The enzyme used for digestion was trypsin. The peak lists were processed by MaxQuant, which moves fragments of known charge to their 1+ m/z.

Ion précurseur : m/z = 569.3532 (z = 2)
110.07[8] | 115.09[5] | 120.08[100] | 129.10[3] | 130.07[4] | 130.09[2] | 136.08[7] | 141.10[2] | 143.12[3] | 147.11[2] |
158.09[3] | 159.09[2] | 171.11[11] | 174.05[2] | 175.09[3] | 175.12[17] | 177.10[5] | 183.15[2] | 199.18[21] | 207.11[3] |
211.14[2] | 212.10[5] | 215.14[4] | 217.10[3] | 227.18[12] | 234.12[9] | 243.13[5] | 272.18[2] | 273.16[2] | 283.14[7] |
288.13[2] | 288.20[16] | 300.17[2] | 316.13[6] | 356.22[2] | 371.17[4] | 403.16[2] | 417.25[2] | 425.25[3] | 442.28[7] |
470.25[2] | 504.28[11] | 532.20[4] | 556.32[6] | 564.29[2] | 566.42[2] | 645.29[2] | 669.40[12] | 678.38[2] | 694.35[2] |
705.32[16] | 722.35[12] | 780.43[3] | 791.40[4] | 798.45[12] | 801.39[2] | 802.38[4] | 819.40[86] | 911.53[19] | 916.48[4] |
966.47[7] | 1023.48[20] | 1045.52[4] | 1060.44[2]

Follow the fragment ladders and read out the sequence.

A neutral mass of 1136.692 Da follows from the precursor at m/z 569.3532 with charge 2+.

y series read C-terminus first; origin at water plus a proton (19.018):
y1 175.12: +156.10 = R
y 442.28: +267.16 = unidentified residues
y 556.32: +114.04 = N
y 669.40: +113.08 = L/I
y 798.45: +129.05 = E
y 911.53: +113.08 = L/I
From the final y ion to the whole peptide (MH+): 226.17 = tentatively L/I + L/I

Result: <gap 226.17>LELN<gap 267.16>R, incomplete where a mass is shown. I and L are not distinguished.

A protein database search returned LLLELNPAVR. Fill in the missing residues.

LL weighs 226.168, for the gap of 226.17.
PAV weighs 267.158, for the gap of 267.16.
The whole peptide comes to 1136.692 Da, against 1136.692 measured.

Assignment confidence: 99%
Fragment ions: 158.09 -> y1-17, 175.12 -> y1, 199.18 -> a2, 227.18 -> b2, 283.14 -> internal NPA, 356.22 -> internal LLE, 425.25 -> y4-17, 442.28 -> y4, 556.32 -> y5, 669.40 -> y6, 780.43 -> y7-18, 798.45 -> y7, 911.53 -> y8